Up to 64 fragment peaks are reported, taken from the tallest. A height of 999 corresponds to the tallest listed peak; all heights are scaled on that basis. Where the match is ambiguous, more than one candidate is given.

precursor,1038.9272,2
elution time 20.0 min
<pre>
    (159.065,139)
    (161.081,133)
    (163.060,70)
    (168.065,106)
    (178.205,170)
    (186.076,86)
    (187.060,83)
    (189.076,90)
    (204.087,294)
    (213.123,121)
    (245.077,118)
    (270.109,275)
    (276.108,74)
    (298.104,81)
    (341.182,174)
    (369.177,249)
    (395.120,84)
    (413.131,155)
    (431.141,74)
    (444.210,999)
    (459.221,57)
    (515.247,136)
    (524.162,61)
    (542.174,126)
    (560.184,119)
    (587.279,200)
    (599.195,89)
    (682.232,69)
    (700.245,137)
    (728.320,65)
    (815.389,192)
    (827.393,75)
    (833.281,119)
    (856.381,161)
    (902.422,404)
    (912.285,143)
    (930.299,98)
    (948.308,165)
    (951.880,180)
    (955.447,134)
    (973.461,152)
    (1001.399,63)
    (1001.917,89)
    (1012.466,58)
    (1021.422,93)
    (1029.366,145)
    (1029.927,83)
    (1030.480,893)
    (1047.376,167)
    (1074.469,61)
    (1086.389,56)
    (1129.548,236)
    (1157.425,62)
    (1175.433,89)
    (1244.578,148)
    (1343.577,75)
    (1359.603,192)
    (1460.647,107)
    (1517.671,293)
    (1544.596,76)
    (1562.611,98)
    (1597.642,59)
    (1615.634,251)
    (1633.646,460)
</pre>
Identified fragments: {"y5": 444.210, "y6 +A": 515.247, "y9 +GKD": 815.389, "y10 +S": 902.422, "y11 +A": 973.461, "y12 +G": 1030.480, "y13 +V": 1129.548, "y14 +D": 1244.578, "y15 +D": 1359.603, "y16 +T": 1460.647, "y17 +G": 1517.671, "b4": 431.141, "b5 +E": 560.184, "b8 +GTD": 833.281, "b9 +D": 948.308, "b10 +V": 1047.376, "b12 +GA": 1175.433, "b16": 1562.611, "b17 +A": 1633.646, "b20^2+ +PGD": 951.880, "y11-H2O": 955.447, "y12-H2O": 1012.466, "b3-H2O": 298.104, "b4-H2O": 413.131, "b5-H2O": 542.174, "b6-H2O": 599.195, "b7-H2O": 700.245, "b9-H2O": 930.299, "b10-H2O": 1029.366, "b11-H2O": 1086.389, "b12-H2O": 1157.425, "b16-H2O": 1544.596, "b17-H2O": 1615.634, "p-H2O^2+": 1029.927, "int(ED)": 245.077, "int(PGD)": 270.109, "int(PGDV)": 369.177}
First choice: EGEDEGTDDVGASGKDAPGDVG (99%)
PTMs: none; Molecular formula: C81H125N23O41; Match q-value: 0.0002; Protein: Uncharacterized protein (PHYPA_027219, A0A2K1I9U6); Observed mass: 2075.840 Da; Stretches of unproven order: E1-D4, G14-D16, P18-D20, V21-G22

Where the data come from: Sample: Physcomitrium patens. Peptidomic mass spectrometry of the moss Physcomitrella patens was used to validate translation of small open reading frames predicted in long non-coding RNAs. Enzyme field: none; sample not digested. Instrument used: Q Exactive HF. Fragmentation used: HCD.